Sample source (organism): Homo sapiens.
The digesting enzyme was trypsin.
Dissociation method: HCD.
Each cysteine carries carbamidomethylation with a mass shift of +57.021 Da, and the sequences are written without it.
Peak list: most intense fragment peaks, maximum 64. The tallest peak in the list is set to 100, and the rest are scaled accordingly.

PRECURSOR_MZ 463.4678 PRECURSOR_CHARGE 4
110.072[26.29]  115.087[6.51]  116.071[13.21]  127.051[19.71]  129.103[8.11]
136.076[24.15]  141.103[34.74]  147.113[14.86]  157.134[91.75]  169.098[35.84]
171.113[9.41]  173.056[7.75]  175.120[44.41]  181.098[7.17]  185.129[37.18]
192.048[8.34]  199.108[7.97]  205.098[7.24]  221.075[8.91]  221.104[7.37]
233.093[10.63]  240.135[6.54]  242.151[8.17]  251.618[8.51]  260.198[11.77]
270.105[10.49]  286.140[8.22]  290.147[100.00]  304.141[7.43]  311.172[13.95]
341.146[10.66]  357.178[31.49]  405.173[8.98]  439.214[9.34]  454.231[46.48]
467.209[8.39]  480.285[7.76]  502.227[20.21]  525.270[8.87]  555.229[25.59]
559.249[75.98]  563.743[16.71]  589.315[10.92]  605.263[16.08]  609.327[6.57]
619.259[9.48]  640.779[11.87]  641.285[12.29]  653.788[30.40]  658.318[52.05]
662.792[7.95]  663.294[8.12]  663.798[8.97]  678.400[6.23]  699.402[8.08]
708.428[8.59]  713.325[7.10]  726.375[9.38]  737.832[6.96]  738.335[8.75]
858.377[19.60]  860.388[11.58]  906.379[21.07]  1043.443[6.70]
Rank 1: ALGDPAPTM(ox)HWVGPDDR
Assignment confidence: almost certain
Other contenders: none close
Chemical formula: C80H119N23O26S | Mass error: +0.2 ppm | Explained intensity: 59% | Bond coverage: 11 of 16 | From protein: Leucine-rich repeat and fibronectin type-III domain-containing protein 4 (LRFN4, Q6PJG9) | Protein positions: 304-320 | Taxon: Homo sapiens | Residues whose order the peaks leave open: A1-L2, P7-W11
Peaks accounted for: y1 (175.120), y2 (290.147), y3 (405.173), y4 (502.227), y4 2+ (251.618), y5 (559.249), y6 (658.318), y11 2+ (663.798), b2 (185.129), b3 (242.151), b4 (357.178), b5 (454.231), b6 (525.270), a2 (157.134), int PA-CO (141.103), int PA (169.098), int LG (171.113), int GD (173.056), int PT-H2O (181.098), int PT (199.108), int LGD (286.140), int GDPA (341.146), imm(H) (110.072)